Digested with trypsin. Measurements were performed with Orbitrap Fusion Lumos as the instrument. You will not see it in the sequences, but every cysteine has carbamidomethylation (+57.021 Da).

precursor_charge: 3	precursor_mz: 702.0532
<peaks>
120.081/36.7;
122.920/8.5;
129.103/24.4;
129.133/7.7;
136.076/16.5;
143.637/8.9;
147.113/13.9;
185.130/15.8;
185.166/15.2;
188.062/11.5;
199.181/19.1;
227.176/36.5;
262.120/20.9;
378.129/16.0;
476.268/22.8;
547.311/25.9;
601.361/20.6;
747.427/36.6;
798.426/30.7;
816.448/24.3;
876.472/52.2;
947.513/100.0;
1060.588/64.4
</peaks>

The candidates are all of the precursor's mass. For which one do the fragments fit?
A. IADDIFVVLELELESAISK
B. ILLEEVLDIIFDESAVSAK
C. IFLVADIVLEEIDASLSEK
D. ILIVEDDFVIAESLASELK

Answer: D
b and y ion matches: 4 for A, 2 for B, 2 for C and 9 for D.

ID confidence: high
Fragment assignments: 120.08 (imm. F); 129.10 (y(1)-18); 147.11 (y(1)); 185.13 (int(IA)); 199.18 (a(2)); 227.18 (b(2)); 378.13 (int(DDF)); 476.27 (y(4)); 547.31 (y(5)); 747.43 (y(7)); 798.43 (b(7)); 876.47 (y(8)); 947.51 (y(9)); 1060.59 (y(10))